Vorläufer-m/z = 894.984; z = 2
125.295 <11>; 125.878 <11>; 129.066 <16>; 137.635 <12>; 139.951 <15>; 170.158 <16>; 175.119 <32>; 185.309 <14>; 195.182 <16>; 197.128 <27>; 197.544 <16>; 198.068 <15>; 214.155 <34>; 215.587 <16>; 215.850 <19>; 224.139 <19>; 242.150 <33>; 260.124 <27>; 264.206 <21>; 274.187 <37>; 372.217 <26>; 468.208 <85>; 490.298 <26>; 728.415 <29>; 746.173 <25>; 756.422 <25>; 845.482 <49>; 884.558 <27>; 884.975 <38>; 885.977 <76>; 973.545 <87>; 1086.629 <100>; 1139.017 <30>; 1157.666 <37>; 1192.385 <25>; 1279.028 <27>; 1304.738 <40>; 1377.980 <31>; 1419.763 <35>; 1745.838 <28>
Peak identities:
175.119  y1
490.298  y4
845.482  y7
973.545  y8
1086.629  y9
1157.666  y10
1304.738  y11
1419.763  y12
242.150  b2
224.139  b2-H2O
468.208  b4-NH3
214.155  a2
885.977  parent-H2O++
Proposed sequence: QIQDFALQQNITTLR
ID confidence: 99%
Formula: C78H129N23O25; Share of listed intensity explained: 52%; Bonds covered: 9 of 14; Protein match: Protein translocase subunit SecD (secD, A0A2K8UH74); Residues: 223-237; Protein's organism: Candidatus Thiodictyon; Measured neutral mass: 1787.953 Da; Order not shown by the fragments: Q1-I2, Q9-I11, T12-L14

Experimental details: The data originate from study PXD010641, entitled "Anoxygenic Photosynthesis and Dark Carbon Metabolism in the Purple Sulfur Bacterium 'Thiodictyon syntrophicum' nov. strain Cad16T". The sample analysed here came from Candidatus Thiodictyon syntrophicum str. Cad16. Recorded for this sample: strain: Cad16T; genome: GCA_002813775.1; material: cells from in situ dialysis bag culture; medium: autotrophic Pfennig's medium II; setting: Lake Cadagno chemocline, in situ. Peptides were generated by digestion with trypsin. Run on Q Exactive, fragmented with HCD.